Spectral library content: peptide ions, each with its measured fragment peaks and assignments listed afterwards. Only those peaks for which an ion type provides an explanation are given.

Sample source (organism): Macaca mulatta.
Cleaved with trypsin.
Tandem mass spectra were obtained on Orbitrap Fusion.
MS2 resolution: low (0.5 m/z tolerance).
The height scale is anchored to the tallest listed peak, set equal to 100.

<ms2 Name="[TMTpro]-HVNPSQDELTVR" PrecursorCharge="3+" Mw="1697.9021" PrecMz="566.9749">
<peak_mz>271.20 328.24 375.26 376.73 414.33 420.26 442.34 443.19 475.28 484.26 488.29 522.82 541.36 541.81 561.02 579.77 606.26 617.35 618.40 655.40 656.37 662.87 732.42 733.43 843.44 860.44 861.45 947.47 948.43 1044.61 1045.56</peak_mz>
<h>3 45 5 4 3 12 26 4 8 8 8 100 28 14 24 10 8 14 4 79 22 4 22 8 3 28 11 9 3 42 21</h>
<ann>"b2++" "b3++" "y3" "b4++" "a1" "b5++" "b1" "b1 isotope" "b6-H2O++" "b6++" "y4" "y9++" "b2" "b7++" "precursor-H2O+++" "y10++" "b8++" "y5" "y5 isotope" "b3" "b3 isotope" "b9++" "y6" "y6 isotope" "y7-NH3" "y7" "y7 isotope" "y8" "y8 isotope" "y9" "y9 isotope"</ann>
</ms2>
Estimated confidence: high, 99%

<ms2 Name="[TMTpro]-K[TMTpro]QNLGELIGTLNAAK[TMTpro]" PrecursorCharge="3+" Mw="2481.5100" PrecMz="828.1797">
<peak_mz>451.36 522.40 523.37 593.41 594.40 639.91 690.45 707.48 708.46 752.45 781.51 820.55 873.93 888.60 921.60 945.64 978.64 981.13 1016.66 1091.69</peak_mz>
<h>50 73 17 41 12 43 13 100 27 14 41 18 11 43 19 33 84 73 34 21</h>
<ann>"y1" "y2" "y2 isotope" "y3" "y3 isotope" "b6++" "y4-NH3" "y4" "y4 isotope" "y12++" "b9++" "y5" "y14++" "b11++" "y6" "b12++" "y7" "b13++" "b14++" "y8"</ann>
</ms2>
Estimated confidence: high, 99%